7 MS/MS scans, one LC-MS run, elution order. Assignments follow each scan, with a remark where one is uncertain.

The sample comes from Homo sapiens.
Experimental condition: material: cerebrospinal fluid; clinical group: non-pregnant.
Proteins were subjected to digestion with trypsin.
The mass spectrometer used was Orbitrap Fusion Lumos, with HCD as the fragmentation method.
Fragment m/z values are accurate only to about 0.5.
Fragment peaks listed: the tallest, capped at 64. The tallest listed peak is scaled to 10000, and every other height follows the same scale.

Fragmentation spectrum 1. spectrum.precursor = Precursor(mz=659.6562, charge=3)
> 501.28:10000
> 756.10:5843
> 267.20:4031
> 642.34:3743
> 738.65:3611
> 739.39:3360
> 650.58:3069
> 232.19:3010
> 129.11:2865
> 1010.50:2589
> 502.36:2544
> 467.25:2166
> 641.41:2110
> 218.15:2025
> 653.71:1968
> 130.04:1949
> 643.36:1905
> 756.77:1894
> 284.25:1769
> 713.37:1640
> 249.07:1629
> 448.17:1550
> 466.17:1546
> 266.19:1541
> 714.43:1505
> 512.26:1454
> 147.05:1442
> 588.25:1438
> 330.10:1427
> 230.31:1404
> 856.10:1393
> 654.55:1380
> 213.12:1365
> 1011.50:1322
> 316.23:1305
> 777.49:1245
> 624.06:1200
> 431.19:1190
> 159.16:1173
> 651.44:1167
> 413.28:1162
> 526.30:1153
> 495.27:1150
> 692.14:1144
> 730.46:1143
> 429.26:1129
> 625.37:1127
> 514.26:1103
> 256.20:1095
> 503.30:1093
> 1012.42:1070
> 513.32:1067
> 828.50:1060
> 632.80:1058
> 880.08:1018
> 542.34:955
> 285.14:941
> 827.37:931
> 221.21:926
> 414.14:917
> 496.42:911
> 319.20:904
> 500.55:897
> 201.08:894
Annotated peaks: y(1) at 147.05 | y(2) at 218.15 | y(4) at 501.28 | y(6) at 713.37 | y(7) at 827.37 | y(14)++ at 756.10 | b(2) at 266.19 | b(4) at 466.17 | b(12)++ at 632.80 | b(14)++ at 738.65 | y(1)-H2O at 129.11 | y(2)-NH3 at 201.08 | b(2)-NH3 at 249.07 | parent-H2O+++ at 653.71 | W immonium at 159.16 | y(4) isotope at 502.36
Plausible peptides:
- HQTVPQ[+0.9840]N[+0.9840]TGGKNPDPWAK, probability 0.65
- HQTVPQN[+0.9840]TGGKNPDPWAK at M+1, probability 0.20
- HQ[+0.9840]TVPQN[+0.9840]TGGKNPDPWAK, probability 0.05
From protein: Serotransferrin (TF, P02787) | Species: Homo sapiens | Precursor neutral mass: 1975.947 Da

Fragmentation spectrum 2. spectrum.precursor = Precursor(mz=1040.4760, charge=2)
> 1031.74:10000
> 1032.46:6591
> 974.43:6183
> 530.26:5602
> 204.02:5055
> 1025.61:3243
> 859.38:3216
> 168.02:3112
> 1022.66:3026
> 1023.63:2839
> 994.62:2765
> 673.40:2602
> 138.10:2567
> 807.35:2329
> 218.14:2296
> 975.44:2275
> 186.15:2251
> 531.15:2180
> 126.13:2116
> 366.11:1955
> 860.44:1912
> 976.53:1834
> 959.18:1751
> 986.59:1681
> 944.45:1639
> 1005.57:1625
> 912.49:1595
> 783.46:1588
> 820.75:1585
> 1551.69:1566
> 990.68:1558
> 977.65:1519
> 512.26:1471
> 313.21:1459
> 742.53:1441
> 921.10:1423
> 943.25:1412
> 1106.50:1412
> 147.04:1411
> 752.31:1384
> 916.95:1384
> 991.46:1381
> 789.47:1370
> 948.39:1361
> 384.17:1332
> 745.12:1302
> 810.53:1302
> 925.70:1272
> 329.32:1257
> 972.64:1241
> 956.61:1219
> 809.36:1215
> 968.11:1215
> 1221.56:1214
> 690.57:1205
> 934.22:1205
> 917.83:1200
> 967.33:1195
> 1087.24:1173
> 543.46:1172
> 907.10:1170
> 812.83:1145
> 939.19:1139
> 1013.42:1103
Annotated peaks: no assignments
Plausible peptides: not identified
Precursor neutral mass: 2078.937 Da

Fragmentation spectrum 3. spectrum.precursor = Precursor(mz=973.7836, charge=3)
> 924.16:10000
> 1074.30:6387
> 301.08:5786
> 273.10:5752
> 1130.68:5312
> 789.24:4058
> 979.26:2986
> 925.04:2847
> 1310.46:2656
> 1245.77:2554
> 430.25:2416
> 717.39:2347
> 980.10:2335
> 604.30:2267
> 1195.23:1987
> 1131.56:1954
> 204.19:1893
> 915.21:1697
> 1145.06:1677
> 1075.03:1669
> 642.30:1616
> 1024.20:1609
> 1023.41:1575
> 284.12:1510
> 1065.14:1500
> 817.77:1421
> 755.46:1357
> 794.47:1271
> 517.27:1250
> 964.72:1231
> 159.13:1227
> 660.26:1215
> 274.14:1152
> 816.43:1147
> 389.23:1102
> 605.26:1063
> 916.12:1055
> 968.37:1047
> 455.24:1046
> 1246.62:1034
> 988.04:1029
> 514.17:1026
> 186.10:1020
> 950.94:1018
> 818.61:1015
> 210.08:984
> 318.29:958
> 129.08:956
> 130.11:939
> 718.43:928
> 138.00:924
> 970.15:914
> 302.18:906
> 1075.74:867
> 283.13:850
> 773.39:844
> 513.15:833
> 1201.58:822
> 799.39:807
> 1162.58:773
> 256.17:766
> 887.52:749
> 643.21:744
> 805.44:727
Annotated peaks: y(2) at 204.19 | y(3) at 318.29 | y(4) at 389.23 | y(6) at 517.27 | y(7) at 604.30 | y(8) at 717.39 | y(9) at 816.43 | y(10) at 887.52 | y(12) at 1162.58 | y(16)++ at 789.24 | y(17)++ at 817.77 | y(19)++ at 924.16 | y(20)++ at 988.04 | y(21)++ at 1023.41 | y(22)++ at 1074.30 | y(23)++ at 1130.68 | y(24)++ at 1195.23 | y(25)++ at 1245.77 | y(26)++ at 1310.46 | b(2) at 301.08 | b(3) at 430.25 | b(5) at 660.26 | b(6) at 773.39 | y(1)-H2O at 129.08 | y(2)-H2O at 186.10 | y(9)-NH3 at 799.39 | y(22)-H2O++ at 1065.14 | b(2)-H2O at 283.13 | b(2)-NH3 at 284.12 | b(4)-H2O at 513.15 | b(4)-NH3 at 514.17 | b(5)-H2O at 642.30 | a(2) at 273.10 | b(14)-H2O++ or b(6)-H2O at 755.46 | W immonium at 159.13 | y(7) isotope at 605.26 | y(8) isotope at 718.43
Plausible peptides:
- NWETEITAQPDGGKTEN[+0.9840]C[+57.0215]AVLSGAANGK, probability 0.95
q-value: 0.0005 | From protein: Tetranectin (CLEC3B, P05452) | Species: Homo sapiens | Precursor neutral mass: 2918.329 Da

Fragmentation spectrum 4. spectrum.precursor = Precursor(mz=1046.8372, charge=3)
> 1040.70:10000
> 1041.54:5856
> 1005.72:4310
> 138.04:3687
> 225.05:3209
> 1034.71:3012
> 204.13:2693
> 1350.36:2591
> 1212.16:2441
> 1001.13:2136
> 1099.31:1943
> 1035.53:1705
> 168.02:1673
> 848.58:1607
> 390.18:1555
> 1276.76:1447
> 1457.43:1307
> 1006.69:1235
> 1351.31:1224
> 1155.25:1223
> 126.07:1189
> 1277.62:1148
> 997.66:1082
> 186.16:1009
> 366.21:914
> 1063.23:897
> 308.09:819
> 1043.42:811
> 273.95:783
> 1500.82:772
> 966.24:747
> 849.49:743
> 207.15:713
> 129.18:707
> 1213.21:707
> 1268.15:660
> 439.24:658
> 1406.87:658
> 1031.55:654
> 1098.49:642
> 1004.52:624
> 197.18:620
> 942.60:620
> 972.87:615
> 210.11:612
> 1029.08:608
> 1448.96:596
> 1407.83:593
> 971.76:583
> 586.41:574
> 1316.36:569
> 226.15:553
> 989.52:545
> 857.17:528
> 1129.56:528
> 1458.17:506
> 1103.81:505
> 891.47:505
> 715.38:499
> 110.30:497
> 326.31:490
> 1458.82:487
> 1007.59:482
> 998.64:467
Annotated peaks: y(3) at 390.18 | y(7) at 891.47 | y(8) at 1004.52 | y(16)++ at 1005.72 | y(17)++ at 1063.23 | y(18)++ at 1098.49 | y(19)++ at 1155.25 | y(20)++ at 1212.16 | y(21)++ at 1276.76 | y(22)++ at 1350.36 | y(24)++ at 1457.43 | y(25)++ at 1500.82 | y(25)+++ at 1001.13 | b(2) at 225.05 | b(3) at 326.31 | b(4) at 439.24 | b(5) at 586.41 | b(6) at 715.38 | b(8) at 942.60 | b(2)-H2O at 207.15 | b(3)-H2O at 308.09 | a(2) at 197.18 | y(13)++ or b(15)-H2O++ at 848.58 | parent-H2O+++ at 1040.70
Plausible peptides:
- HSTIFENLAN[+0.9840]KADRDQYELLC[+57.0215]LDNTR at M+1, probability 0.90
From protein: Serotransferrin (TF, P02787) | Species: Homo sapiens | Precursor neutral mass: 3137.490 Da (M+1 peak)

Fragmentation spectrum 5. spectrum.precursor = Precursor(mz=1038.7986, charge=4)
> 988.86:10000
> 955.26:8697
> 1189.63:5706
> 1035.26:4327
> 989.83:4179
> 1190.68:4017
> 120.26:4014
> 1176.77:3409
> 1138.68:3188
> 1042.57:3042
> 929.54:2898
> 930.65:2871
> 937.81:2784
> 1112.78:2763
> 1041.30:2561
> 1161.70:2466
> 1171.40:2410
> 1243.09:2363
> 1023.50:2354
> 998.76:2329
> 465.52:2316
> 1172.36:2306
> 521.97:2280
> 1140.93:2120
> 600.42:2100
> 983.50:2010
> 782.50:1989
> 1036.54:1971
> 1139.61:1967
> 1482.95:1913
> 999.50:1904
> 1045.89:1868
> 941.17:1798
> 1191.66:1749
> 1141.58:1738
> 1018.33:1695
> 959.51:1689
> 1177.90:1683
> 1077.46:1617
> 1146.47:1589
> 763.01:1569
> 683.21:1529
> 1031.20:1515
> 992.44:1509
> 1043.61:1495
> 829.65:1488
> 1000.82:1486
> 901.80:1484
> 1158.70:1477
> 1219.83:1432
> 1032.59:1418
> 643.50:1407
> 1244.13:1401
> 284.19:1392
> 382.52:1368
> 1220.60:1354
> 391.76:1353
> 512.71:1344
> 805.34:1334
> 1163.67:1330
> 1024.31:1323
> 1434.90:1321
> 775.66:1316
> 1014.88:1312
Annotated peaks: y(5) at 600.42 | y(6)++ at 382.52 | y(9) at 1138.68 | y(19)++ at 1035.26 | y(22)++ at 1219.83 | y(27)+++ at 988.86 | b(8) at 782.50 | b(8)++ at 391.76 | b(9) at 929.54 | b(9)++ at 465.52 | b(10)++ at 521.97 | b(11) at 1189.63 | a(11) at 1161.70 | b(7) or y(11)++ at 683.21 | b(10) or b(19)++ at 1042.57 | F immonium at 120.26 | y(9) isotope at 1139.61 | b(11) isotope at 1190.68
Plausible peptides:
- RTVAAPSVFIFPPSDEQLKSGTASVVCLLNNFYPREAK, probability 0.90
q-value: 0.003 | From protein: Immunoglobulin kappa constant (IGKC, P01834) | Species: Homo sapiens | Precursor neutral mass: 4151.165 Da

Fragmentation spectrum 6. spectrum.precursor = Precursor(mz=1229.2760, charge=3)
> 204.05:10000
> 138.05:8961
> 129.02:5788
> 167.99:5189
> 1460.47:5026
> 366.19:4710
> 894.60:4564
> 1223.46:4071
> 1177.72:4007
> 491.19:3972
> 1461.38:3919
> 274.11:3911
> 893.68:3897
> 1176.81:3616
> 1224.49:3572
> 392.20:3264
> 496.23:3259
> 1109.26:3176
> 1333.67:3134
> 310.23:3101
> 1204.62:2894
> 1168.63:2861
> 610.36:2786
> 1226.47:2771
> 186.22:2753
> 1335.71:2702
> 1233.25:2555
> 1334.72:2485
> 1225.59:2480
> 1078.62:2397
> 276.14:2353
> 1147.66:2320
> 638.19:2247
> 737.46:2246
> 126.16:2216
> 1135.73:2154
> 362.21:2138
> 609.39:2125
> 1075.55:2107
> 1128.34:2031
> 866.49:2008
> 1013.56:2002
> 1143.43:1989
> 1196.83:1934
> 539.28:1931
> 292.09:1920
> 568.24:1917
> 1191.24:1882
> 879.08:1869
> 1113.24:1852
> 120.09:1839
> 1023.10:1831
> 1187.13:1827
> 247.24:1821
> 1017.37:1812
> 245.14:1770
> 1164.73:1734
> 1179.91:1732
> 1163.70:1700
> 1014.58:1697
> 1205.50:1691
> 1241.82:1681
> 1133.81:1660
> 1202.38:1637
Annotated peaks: y(2) at 310.23 | y(4) at 496.23 | y(5) at 609.39 | y(6) at 737.46 | y(7) at 866.49 | y(8) at 1013.56 | y(18)++ at 1128.34 | y(19)++ at 1176.81 | y(24)++ at 1460.47 | b(2) at 247.24 | b(3) at 362.21 | b(4) at 491.19 | b(5) at 638.19 | b(9) at 1075.55 | b(10) at 1204.62 | b(11) at 1333.67 | b(15)++ at 893.68 | b(19)++ at 1135.73 | y(1)-H2O at 129.02 | y(2)-H2O at 292.09 | F immonium at 120.09 | b(10) isotope at 1205.50 | b(11) isotope at 1334.72
Plausible peptides:
- VFDEFKPLVEEPQNLIKQN[+0.9840]C[+57.0215]ELFEQLGEYK at M+1, probability 0.40
- VFDEFKPLVEEPQNLIKQ[+0.9840]NC[+57.0215]ELFEQLGEYK at M+1, probability 0.30
- VFDEFKPLVEEPQNLIKQ[+0.9840]N[+0.9840]C[+57.0215]ELFEQLGEYK, probability 0.05
Precursor neutral mass: 3684.806 Da (M+1 peak)

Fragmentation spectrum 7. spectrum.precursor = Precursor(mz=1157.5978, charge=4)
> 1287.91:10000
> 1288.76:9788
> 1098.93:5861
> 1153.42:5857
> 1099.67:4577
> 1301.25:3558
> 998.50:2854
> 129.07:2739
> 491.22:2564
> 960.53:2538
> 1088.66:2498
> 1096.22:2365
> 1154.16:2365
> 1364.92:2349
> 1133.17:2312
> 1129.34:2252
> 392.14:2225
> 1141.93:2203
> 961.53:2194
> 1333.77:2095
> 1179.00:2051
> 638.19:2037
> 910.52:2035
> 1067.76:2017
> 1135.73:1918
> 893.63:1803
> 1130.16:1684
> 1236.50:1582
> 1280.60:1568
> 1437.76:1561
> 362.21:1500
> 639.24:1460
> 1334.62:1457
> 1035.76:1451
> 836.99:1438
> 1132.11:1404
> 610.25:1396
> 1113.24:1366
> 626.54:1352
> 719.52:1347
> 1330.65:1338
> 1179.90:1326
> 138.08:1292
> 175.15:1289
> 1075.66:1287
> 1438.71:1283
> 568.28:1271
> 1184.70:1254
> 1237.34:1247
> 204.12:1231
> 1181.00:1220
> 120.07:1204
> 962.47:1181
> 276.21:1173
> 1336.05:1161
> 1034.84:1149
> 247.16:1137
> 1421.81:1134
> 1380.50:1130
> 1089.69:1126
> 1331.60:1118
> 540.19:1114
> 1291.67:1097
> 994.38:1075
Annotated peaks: y(1) at 175.15 | y(8) at 960.53 | y(9) at 1088.66 | y(10)++ at 626.54 | y(12) at 1437.76 | y(12)++ at 719.52 | y(20)++ at 1236.50 | y(22)++ at 1364.92 | y(27)+++ at 1098.93 | y(28)+++ at 1141.93 | y(29)+++ at 1184.70 | y(32)+++ at 1287.91 | y(33)+++ at 1330.65 | b(2) at 247.16 | b(3) at 362.21 | b(4) at 491.22 | b(5) at 638.19 | b(9) at 1075.66 | b(11) at 1333.77 | b(14)++ at 836.99 | b(15)++ at 893.63 | b(19)++ at 1135.73 | b(21)++ at 1280.60 | y(21)-H2O++ at 1291.67 | a(5) at 610.25 | F immonium at 120.07 | y(9) isotope at 1089.69 | b(11) isotope at 1334.62 | y(12) isotope at 1438.71
Plausible peptides:
- VFDEFKPLVEEPQNLIKQN[+0.9840]C[+57.0215]ELFEQLGEYKFQNALLVR at M+1, probability 0.70
- VFDEFKPLVEEPQNLIKQ[+0.9840]N[+0.9840]C[+57.0215]ELFEQLGEYKFQNALLVR, probability 0.05
- VFDEFKPLVEEPQNLIKQ[+0.9840]NC[+57.0215]ELFEQLGEYKFQNALLVR at M+1, probability 0.05
From protein: Albumin (ALB, P02768) | Species: Homo sapiens | Precursor neutral mass: 4626.362 Da (M+1 peak)